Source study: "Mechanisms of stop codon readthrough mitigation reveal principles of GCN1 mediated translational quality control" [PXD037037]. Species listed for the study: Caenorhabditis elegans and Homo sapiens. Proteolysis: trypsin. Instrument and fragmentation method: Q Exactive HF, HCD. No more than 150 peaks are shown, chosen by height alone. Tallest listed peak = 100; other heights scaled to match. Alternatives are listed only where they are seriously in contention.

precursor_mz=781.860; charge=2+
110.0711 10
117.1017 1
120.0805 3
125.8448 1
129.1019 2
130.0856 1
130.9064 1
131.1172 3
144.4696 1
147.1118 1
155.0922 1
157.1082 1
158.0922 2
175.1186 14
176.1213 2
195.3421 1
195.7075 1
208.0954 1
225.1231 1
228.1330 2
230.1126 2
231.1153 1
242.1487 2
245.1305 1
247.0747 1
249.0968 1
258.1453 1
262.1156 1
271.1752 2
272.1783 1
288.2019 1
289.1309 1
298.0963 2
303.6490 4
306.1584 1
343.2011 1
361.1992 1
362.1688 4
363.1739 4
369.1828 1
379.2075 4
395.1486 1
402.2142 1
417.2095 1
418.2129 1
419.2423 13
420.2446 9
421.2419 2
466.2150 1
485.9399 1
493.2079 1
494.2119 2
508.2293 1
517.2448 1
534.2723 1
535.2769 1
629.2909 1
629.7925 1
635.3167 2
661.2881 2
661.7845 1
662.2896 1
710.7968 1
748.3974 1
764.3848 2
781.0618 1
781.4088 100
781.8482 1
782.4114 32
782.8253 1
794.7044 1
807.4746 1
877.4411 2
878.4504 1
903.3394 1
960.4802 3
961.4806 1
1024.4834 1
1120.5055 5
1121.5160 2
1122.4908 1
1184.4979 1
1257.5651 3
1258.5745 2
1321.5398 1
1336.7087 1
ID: LQHC[Carbamidomethyl]M[Oxidation]ELTDLMR 99%
Mods: carbamidomethylation on C4 and oxidation on M5
Formula: C63H107N19O21S3
Monoisotopic mass: 1561.7051 Da
Intensity explained: 30%
Backbone bonds with an ion: 10 of 11
From protein: Required for meiotic nuclear division protein 1 homolog (RMND1, Q9NWS8)
Measured neutral mass: 1561.705 Da
Order not shown by the fragments: L1-Q2
Assigned peaks:
175.12: y1
419.24: y3
110.07: immonium H
1120.51: y9-CH4SO
379.21: b3
960.48: y8-CH4SO
1257.57: b10
298.10: int(HC[Carbamidomethyl])
661.29: y10 2+
1121.52: y9-CH4SO 13C
635.32: y5
242.15: b2
176.12: y1 13C
158.09: y1-NH3
1258.57: b10 13C
877.44: y7
748.40: y6
1184.50: y9
661.78: y10 2+ 13C
534.27: y4
225.12: b2-NH3
629.29: b10 2+
961.48: y8-CH4SO 13C
1024.48: y8
878.45: y7 13C
361.20: b3-H2O
629.79: b10 2+ 13C
245.13: int(LM)
402.21: y3-NH3
289.13: y2-NH3
535.28: y4 13C
662.29: y10 2+ 13C2
306.16: y2
157.11: y1-H2O
517.24: y4-NH3